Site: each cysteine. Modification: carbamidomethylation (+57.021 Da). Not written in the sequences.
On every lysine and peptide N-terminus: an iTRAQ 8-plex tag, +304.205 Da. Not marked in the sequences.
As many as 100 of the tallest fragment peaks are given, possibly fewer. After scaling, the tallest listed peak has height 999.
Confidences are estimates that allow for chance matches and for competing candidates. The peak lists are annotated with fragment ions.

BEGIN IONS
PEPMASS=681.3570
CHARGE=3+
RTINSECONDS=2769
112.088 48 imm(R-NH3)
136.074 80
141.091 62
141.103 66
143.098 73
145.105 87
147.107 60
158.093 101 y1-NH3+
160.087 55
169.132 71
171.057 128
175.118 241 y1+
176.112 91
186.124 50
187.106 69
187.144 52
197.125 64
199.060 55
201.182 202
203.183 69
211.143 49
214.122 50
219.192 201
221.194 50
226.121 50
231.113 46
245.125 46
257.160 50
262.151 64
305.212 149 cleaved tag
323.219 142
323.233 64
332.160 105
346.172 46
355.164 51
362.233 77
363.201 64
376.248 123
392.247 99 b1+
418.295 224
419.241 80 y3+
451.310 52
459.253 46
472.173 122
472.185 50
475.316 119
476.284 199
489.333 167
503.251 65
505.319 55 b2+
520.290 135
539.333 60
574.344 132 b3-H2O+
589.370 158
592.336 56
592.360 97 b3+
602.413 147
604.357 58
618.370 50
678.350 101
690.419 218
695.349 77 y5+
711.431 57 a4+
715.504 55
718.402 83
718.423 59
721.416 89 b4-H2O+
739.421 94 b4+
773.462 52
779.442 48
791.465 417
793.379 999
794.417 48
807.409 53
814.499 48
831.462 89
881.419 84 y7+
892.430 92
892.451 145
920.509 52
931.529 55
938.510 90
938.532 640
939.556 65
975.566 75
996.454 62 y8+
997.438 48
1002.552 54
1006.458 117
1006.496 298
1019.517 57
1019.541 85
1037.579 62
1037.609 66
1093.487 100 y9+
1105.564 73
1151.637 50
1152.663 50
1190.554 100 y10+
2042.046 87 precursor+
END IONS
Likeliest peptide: SISFIPPDGEFELMR [very likely, 90%]
Mods: only the fixed ones | Matched intensity: 17% | Bond coverage: 11 of 14 | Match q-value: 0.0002 | Protein match: AP-2 complex subunit mu (Ap2m1, P84091) | Species: Mus musculus | Order not shown by the fragments: G9-E10, F11-E12, L13-M14

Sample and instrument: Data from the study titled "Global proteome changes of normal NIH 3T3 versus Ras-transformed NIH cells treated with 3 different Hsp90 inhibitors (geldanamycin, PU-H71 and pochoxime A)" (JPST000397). Organism(s): Mus musculus. The sample: material: cultured fibroblast cells; time: 24 h treatment; medium: DMEM with 10% fetal bovine serum; mixed in run: normal NIH-3T3 and Ras-transformed NIH-3T3 cells treated with vehicle (DMSO), geldanamycin, PU-H71 or pochoxime A. Digestion was done with trypsin. Source instrument: TripleTOF 5600.